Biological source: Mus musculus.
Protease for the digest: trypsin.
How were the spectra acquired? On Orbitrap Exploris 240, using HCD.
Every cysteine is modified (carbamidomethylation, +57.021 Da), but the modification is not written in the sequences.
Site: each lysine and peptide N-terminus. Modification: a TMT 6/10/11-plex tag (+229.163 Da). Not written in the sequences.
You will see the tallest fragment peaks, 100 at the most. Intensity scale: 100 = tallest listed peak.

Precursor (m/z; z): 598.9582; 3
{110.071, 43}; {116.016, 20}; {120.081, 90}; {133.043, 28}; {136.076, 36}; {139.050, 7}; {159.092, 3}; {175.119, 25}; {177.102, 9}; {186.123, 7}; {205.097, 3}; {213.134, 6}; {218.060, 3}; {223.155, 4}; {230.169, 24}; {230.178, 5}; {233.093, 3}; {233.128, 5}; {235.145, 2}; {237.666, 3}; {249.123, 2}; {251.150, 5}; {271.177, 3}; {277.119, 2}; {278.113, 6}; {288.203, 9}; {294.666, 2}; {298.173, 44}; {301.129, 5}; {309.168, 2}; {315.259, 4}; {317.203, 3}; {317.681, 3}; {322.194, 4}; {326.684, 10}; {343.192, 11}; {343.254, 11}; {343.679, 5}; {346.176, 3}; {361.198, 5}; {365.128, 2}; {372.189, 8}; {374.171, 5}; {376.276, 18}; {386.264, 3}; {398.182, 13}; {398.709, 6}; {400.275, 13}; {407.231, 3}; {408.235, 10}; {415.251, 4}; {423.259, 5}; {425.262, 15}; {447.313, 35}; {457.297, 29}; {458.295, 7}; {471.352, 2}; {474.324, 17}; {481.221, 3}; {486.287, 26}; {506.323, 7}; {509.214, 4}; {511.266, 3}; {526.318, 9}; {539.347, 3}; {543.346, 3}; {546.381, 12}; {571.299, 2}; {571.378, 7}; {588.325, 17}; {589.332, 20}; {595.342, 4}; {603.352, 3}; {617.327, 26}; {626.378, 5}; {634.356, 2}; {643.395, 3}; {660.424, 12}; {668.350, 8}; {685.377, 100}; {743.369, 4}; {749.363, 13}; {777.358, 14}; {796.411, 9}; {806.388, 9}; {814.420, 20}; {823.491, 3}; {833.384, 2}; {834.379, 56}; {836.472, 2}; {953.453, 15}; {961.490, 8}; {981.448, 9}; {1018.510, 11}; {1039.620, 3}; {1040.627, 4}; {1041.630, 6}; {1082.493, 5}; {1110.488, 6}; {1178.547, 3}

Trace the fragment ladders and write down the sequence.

Charge 3+ and m/z 598.9582 put the neutral mass of the precursor at 1793.853 Da.

Take water plus a proton (19.018) as the start and read the y series from the C-terminus:
y1 175.119: +156.101 = R
y2 288.203: +113.084 = L/I
y3 425.262: +137.059 = H
y4 588.325: +163.063 = Y
y5 685.377: +97.052 = P
y6 814.420: +129.043 = E
y7 961.490: +147.070 = F
y8 1018.510: +57.020 = G
y9 1178.547: +160.037 = C(+57.02)
How far from the last y ion to MH+? 616.31 = a gap, left open

With a proton (1.007) as the starting point, the b ladder from the N-terminus reads:
b1 343.254: +342.247 = L/I with the terminal +229.16
b2 400.275: +57.021 = G
b3 457.297: +57.022 = G
b4 617.327: +160.030 = C(+57.02)
b5 777.358: +160.031 = C(+57.02)
b6 834.379: +57.021 = G
b7 981.448: +147.069 = F
b8 1110.488: +129.040 = E

The sequence assigned to this spectrum is IGGCCGFEPYHIR, and its computed mass is 1793.854 Da. The steps do not tell L from I, so the letters chosen there are not shown by the ladders.

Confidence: 99%
Annotation: imm. H 110.071, imm. F 120.081, imm. C(cam) 133.043, imm. Y 136.076, y1+ 175.119, internal-GF-CO 177.102, internal-GF 205.097, y3++ 213.134, internal-GC 218.060, internal-HI-CO 223.155, whole tag 230.169, internal-FE-CO 249.123, internal-HI 251.150, y2-NH3+ 271.177, internal-FE 277.119, y2+ 288.203, y4++ 294.666, internal-YH 301.129, a1+ 315.259, y5++ 343.192, b1+ 343.254, internal-CGF 365.128, internal-FEP 374.171, internal-PYH 398.182, y6-H2O++ 398.709, b2+ 400.275, y3-NH3+ 408.235, y3+ 425.262, b3+ 457.297, internal-PYHI 511.266, y4-NH3+ 571.299, y4+ 588.325, a4+ 589.332, b4+ 617.327, y5-NH3+ 668.350, y5+ 685.377, a5+ 749.363, b5+ 777.358, y6-H2O+ 796.411, a6+ 806.388, y6+ 814.420, b6+ 834.379, a7+ 953.453, y7+ 961.490, b7+ 981.448, y8+ 1018.510, a8+ 1082.493, b8+ 1110.488, y9+ 1178.547